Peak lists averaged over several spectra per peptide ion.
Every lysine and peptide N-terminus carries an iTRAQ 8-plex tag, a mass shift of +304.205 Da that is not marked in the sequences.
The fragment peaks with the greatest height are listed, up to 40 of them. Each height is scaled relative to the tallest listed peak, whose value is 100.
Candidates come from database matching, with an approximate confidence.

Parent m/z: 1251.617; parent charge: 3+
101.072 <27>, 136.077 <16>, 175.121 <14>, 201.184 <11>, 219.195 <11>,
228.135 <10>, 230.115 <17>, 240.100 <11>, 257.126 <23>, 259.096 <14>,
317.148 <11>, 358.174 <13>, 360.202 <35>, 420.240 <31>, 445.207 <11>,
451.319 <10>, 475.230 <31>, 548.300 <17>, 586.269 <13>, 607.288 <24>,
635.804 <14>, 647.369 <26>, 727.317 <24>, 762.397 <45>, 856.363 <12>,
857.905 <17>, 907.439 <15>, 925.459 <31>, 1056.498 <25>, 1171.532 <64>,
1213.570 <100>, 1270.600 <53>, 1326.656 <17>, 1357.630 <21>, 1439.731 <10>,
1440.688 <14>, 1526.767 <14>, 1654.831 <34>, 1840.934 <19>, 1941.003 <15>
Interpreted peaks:
m/z 175.121: y(1)
m/z 360.202: y(3)
m/z 475.230: y(4)
m/z 727.317: y(6)
m/z 856.363: y(7)
m/z 1213.570: y(10)
m/z 607.288: y(10)^2
m/z 1326.656: y(11)
m/z 1439.731: y(12)
m/z 1526.767: y(13)
m/z 1654.831: y(15)
m/z 1840.934: y(17)
m/z 420.240: b(1)
m/z 548.300: b(2)
m/z 647.369: b(3)
m/z 762.397: b(4)
m/z 925.459: b(5)
m/z 1056.498: b(6)
m/z 1171.532: b(7)
m/z 1270.600: b(8)
m/z 1357.630: b(9)
m/z 1440.688: b(10)-H2O
m/z 228.135: int. QV
m/z 230.115: int. TQ
m/z 257.126: int. QQ
m/z 317.148: int. STQ
m/z 358.174: int. TQQ
m/z 445.207: int. STQQ
m/z 101.072: imm. Q
m/z 136.077: imm. Y
First choice: DQVDYMDVSTQQVVSVGASLIPFLEHDDANR 99%
Molecular formula: C155[13C]7H254N43[15N]O56S; Monoisotopic mass: 3751.8306 Da; Share of listed intensity explained: 86%; Bond coverage: 20 of 30; Stretches of unproven order: T10-V14, S15-V16, G17-A18, P22-L24, H26-D27, A29-N30

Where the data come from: Biological source: Escherichia coli. Fragmentation | HCD.